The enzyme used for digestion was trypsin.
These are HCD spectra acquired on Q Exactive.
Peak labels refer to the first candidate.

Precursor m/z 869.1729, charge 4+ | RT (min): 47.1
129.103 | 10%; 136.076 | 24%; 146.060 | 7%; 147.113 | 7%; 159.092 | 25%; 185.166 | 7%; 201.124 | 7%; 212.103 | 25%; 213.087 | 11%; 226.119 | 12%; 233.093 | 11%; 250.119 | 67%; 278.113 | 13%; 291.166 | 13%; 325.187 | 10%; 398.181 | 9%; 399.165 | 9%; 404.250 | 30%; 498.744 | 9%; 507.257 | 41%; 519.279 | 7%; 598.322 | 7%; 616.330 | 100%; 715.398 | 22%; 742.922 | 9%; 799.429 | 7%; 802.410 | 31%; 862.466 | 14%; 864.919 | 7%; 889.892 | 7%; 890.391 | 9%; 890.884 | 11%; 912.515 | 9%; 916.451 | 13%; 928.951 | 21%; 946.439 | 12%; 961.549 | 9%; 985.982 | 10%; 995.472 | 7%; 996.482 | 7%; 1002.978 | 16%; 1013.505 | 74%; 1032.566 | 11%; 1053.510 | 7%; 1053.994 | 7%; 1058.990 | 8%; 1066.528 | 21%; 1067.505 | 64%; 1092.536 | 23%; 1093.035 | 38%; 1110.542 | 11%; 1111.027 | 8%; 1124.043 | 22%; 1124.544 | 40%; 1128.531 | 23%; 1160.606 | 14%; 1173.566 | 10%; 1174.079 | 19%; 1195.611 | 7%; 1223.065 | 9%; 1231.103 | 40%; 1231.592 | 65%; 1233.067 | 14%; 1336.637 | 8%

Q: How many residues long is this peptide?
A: Length: 30 residues.

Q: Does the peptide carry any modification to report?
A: Negative.

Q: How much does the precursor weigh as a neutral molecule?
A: M = (m/z − 1.00728) × 4 = 3472.662 Da.

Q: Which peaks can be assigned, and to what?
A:
147.11  y1
291.17  y3
404.25  y4
519.28  y5
616.33  y6
802.41  y7
916.45  y8
1013.51  y9
507.26  y9++
1128.53  y10
278.11  b2
889.89  b15++
946.44  b16++
1002.98  b17++
1067.51  b18++
1124.04  b19++
1336.64  b23++
129.10  y1-H2O
598.32  y6-H2O
996.48  y9-NH3
498.74  y9-NH3++
1058.99  b18-NH3++
250.12  a2
864.92  p-NH3++++
212.10  internal PN
213.09  internal DP
398.18  internal PNW
399.17  internal WPD
136.08  immonium Y
159.09  immonium W
890.39  b15++ 13C
1124.54  b19++ 13C

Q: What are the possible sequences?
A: NYPSRQGPSYQNDRDLIELVDPNWPDLGSK
Match confidence: near certain, 99%

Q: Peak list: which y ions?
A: y1, y3, y4, y5, y6, y7, y8, y9 and y10.

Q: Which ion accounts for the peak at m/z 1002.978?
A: The peak at m/z 1002.978 is assigned to b17++, which represents the first 17 residues (NYPSRQGPSYQNDRDLI), charge 2+.